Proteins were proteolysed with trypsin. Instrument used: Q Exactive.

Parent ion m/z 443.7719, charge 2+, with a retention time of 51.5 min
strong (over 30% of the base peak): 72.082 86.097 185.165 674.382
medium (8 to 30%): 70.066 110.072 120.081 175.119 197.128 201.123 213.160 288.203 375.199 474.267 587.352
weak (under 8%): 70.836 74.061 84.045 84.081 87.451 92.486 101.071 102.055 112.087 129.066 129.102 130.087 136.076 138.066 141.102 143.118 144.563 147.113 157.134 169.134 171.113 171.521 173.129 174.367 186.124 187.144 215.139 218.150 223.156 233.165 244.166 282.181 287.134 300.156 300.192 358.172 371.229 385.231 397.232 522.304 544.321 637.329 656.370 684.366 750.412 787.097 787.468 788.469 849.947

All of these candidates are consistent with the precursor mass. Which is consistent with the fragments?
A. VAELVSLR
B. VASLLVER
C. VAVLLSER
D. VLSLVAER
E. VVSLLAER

Choice D (VLSLVAER).

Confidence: 99%
Assigned peaks:
72.082	Imm-V
84.045	Imm-E-H2O
86.097	Imm-L/I
102.055	Imm-E
112.087	Imm-R-NH3
143.118	internal VA-CO
171.113	internal VA
173.129	internal LS-CO
175.119	y1
185.165	a2
201.123	internal LS
213.160	b2
282.181	b3-H2O
287.134	y2-NH3
300.156	internal VAE
300.192	b3
358.172	y3-NH3
371.229	internal SLVA
375.199	y3
385.231	y7-H2O(2+)
474.267	y4
587.352	y5
656.370	y6-H2O
674.382	y6
787.468	y7